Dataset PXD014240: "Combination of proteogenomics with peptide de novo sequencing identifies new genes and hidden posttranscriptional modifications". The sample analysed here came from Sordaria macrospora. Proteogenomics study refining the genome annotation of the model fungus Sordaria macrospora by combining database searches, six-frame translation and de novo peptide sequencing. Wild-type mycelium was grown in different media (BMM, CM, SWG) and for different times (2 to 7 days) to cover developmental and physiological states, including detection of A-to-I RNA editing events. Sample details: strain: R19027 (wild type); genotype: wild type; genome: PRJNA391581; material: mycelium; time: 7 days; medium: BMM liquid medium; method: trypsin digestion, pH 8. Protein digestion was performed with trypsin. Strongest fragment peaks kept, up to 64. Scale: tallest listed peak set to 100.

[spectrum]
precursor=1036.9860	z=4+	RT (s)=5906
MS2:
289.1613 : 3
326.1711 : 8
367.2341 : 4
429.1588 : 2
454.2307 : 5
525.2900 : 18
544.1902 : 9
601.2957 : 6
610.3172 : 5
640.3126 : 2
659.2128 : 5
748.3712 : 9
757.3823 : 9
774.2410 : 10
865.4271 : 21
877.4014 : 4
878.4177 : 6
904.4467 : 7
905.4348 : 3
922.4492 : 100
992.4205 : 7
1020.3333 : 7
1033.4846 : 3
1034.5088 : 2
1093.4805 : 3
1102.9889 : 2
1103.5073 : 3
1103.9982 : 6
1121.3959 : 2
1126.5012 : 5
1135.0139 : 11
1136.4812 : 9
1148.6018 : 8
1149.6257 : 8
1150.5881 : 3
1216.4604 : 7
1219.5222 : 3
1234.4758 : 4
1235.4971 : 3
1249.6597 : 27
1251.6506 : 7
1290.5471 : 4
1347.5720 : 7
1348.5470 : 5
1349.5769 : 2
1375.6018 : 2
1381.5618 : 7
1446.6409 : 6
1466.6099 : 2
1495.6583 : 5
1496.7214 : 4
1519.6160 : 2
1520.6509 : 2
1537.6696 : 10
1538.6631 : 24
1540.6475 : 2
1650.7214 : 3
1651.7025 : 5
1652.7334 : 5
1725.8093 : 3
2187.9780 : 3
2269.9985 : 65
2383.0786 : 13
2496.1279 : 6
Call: GVPLDQFFEDTGC[+57.0215]AIILPSDEDDDM[+15.9949]VTIIGPQDHVNR
Posterior probability: 0.90
Modifications: carbamidomethylation on C13 and oxidation on M25
Formula: C178H274N46O64S2
Monoisotopic mass: 4143.9041 Da
Precursor error: +2.6 ppm
Matched intensity: 51%
From protein: K Homology domain-containing protein (SMACR_06322, A0A8S9A2Y0)
Residues: 406-442
Organism: Sordaria macrospora
Order taken from the database: G1-L4, D5-Q6, D10-C13, P18-D22, D23-V26, P31-Q32, H34-V35, N36-R37
Assigned peaks: [(922.4492, "y8+"), (1249.6597, "y11+"), (865.4271, "y7+"), (525.2900, "y4+"), (1135.0139, "y20++"), (1537.6696, "b14+"), (757.3823, "b7+"), (544.1902, "int PSDED"), (326.1711, "int PLD"), (1148.6018, "y10+"), (904.4467, "b8+"), (601.2957, "int PLDQF"), (610.3172, "b6+"), (454.2307, "int PLDQ"), (659.2128, "int PSDEDD"), (1126.5012, "y20-NH3++"), (367.2341, "b4+"), (1725.8093, "y15+"), (289.1613, "y2+"), (905.4348, "y8-NH3+"), (1650.7214, "b15+"), (1033.4846, "b9+"), (429.1588, "int PSDE"), (1466.6099, "b13+"), (640.3126, "y5+"), (1520.6509, "b14-NH3+")]